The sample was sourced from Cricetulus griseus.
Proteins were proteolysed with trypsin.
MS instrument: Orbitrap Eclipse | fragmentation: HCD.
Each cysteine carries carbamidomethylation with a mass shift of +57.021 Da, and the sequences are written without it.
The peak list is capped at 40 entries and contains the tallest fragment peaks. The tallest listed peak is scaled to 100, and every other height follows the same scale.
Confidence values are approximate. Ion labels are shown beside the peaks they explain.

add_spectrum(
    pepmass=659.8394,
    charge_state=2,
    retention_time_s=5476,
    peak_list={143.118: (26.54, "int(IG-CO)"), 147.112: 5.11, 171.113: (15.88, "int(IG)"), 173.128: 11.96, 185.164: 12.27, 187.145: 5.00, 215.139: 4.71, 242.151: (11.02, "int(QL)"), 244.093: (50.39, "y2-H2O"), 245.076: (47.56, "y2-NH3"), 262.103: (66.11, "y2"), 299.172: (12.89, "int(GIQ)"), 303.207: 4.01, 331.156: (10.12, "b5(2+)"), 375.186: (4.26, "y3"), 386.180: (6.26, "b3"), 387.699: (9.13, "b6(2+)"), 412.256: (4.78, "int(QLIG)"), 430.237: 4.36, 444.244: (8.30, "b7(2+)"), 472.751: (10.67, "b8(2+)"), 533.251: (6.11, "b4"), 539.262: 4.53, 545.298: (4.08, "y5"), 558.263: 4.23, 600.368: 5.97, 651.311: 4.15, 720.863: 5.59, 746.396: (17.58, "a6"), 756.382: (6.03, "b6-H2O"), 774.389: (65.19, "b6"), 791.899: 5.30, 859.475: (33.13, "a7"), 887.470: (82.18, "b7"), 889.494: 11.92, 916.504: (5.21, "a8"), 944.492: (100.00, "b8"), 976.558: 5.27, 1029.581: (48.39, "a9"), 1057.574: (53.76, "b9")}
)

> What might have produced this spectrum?
RNDFQLIGIQD
Posterior probability: 0.99

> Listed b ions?
b3, b4, b5, b6, b7, b8 and b9.

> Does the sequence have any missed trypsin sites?
Uncut after R1; total 1.